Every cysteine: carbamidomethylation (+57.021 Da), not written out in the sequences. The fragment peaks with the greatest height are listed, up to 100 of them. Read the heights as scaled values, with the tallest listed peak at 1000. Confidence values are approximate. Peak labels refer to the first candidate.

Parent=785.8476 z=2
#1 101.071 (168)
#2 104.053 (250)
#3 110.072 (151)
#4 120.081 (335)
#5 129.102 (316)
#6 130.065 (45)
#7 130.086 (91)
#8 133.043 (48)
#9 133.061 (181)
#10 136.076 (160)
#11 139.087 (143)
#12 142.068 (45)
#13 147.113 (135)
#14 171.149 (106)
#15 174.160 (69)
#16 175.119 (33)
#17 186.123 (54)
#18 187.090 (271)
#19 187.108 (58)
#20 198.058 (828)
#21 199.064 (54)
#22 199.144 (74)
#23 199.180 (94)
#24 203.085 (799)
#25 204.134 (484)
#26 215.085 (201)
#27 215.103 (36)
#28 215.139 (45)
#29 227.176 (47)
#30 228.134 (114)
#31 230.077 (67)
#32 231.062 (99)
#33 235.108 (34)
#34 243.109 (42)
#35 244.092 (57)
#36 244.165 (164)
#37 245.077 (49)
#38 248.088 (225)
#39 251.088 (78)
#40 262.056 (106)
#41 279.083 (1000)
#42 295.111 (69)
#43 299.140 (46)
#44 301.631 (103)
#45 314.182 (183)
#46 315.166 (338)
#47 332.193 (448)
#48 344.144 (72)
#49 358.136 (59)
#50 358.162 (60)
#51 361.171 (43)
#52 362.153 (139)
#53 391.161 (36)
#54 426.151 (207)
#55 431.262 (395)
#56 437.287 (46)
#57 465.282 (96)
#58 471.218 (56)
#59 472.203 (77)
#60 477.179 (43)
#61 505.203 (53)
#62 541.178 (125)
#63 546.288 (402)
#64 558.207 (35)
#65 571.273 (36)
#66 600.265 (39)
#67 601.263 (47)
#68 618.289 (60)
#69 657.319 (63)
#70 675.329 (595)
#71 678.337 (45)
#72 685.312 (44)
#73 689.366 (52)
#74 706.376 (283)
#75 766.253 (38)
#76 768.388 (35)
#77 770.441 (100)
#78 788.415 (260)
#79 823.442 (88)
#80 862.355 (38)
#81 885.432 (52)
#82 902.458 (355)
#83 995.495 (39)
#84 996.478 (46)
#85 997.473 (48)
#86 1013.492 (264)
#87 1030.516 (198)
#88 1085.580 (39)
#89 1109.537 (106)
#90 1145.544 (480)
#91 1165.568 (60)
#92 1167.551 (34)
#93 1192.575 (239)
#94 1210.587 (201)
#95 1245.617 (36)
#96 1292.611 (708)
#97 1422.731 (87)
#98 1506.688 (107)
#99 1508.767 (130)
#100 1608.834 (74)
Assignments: imm Q 101.071; imm M 104.053; imm F 120.081; y1-H2O 129.102; y1-NH3 130.086; y1 147.113; y2-H2O 186.123; y2-NH3 187.108; y2 204.134; b2-CH4SO 215.085; internal DV 215.103; internal NI 228.134; internal QN 243.109; internal DQ 244.092; internal ED 245.077; a2 251.088; b2 279.083; internal M(+15.99)F 295.111; y3-H2O 314.182; y3-NH3 315.166; y3 332.193; internal EDV 344.144; internal DQN 358.136; internal IED 358.162; b3-CH4SO 362.153; internal FDQ 391.161; b3 426.151; y4 431.262; internal DQNI 471.218; internal NIED 472.203; b4-CH4SO 477.179; internal FDQN 505.203; b4 541.178; y5 546.288; y6-H2O 657.319; y6 675.329; b6-NH3 766.253; y7 788.415; y8-NH3 885.432; y8 902.458; y9-NH3 1013.492; y9 1030.516; y10 1145.544; y11 1292.611
Candidate: MM(+15.99)FDQNIEDVQGK
Confidence in the match: likely, 65%
Other possibilities: M(+15.99)MFDQNIEDVQGK (long shot, 35%)
Same sequence; the site is what is uncertain.
Measured neutral mass: 1569.681 Da

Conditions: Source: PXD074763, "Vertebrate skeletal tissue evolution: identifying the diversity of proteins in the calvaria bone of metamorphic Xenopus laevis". The sample was obtained from Xenopus laevis. Conditions of this sample: material: calvaria bone (frontoparietal); time: stage NF60 (metamorphic tadpole). Enzyme: trypsin. Source instrument: Q Exactive HF-X. Peaks come from MaxQuant's processed lists, in which most multiply charged fragments are given as 1+.